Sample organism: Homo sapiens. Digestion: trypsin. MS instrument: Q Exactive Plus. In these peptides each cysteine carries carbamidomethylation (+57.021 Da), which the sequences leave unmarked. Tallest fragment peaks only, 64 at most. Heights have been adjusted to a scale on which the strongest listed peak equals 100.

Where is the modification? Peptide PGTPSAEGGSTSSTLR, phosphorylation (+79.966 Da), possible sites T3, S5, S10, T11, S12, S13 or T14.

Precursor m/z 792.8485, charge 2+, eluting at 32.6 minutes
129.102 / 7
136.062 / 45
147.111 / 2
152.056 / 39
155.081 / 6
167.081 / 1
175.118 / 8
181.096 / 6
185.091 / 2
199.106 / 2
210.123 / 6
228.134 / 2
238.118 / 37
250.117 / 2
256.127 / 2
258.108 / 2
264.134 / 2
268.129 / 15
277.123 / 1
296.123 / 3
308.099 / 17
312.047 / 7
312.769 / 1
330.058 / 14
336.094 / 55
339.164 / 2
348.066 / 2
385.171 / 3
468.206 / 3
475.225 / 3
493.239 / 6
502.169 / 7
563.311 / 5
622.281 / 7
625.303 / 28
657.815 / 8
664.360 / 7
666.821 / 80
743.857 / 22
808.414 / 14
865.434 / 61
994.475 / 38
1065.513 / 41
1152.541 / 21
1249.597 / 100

The site is T3, that is, PGT[Phospho]PSAEGGSTSSTLR. Supporting ion data: b3 at 336.094, y13++ at 625.303 and y13 at 1249.597. Fit: T3, not S5. Modification at T3 explains b3 at 336.094, y9 at 865.434 and y13 at 1249.597; modification at S10 does not. Fits T3, not T11: b3 at 336.094, y9 at 865.434 and y13 at 1249.597.

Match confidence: near certain, 99%
Marked peaks: 155.081 b2 | 167.081 int. PS-H2O | 175.118 y1 | 185.091 int. PS | 238.118 b3-H3PO4 | 256.127 int. PSA | 258.108 int. AEG | 308.099 a3 | 336.094 b3 | 385.171 int. PSAE | 493.239 b6-H3PO4 | 502.169 b5-H2O | 563.311 y5 | 622.281 b7-H3PO4 | 625.303 y13++ | 664.360 y6 | 666.821 y14-H3PO4++ | 743.857 prec-H3PO4++ | 808.414 y8 | 865.434 y9 | 994.475 y10 | 1065.513 y11 | 1152.541 y12 | 1249.597 y13